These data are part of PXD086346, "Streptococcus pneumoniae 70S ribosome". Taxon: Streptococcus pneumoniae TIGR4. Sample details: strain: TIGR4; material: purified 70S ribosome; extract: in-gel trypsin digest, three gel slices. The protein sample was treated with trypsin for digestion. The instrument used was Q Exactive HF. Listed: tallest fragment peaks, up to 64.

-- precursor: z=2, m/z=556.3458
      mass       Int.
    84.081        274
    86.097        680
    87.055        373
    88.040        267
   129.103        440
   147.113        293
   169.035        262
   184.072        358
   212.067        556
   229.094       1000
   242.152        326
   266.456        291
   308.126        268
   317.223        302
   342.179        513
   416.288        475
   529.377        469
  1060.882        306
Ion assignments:
  84.08 imm K-NH3
  86.10 imm L/I
  87.06 a1
  129.10 y1-H2O
  147.11 y1
  212.07 b2-NH3
  229.09 b2
  242.15 int(IQ)
  317.22 y3
  342.18 b3
  416.29 y4
  529.38 y5
First choice: NNLIQIVGIK
Conf.: 99%
Alternative assignments: none
PTMs: none; Elemental formula: C50H90N14O14; Explained intensity: 76%; Bonds covered: 6 of 9; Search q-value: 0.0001; Protein: Serine/threonine-protein kinase StkP (stkP, Q97PA9); Protein positions: 597-606; Species: Streptococcus pneumoniae; Neutral mass: 1110.677 Da; Residues the ladder does not order: I4-Q5, G8-I9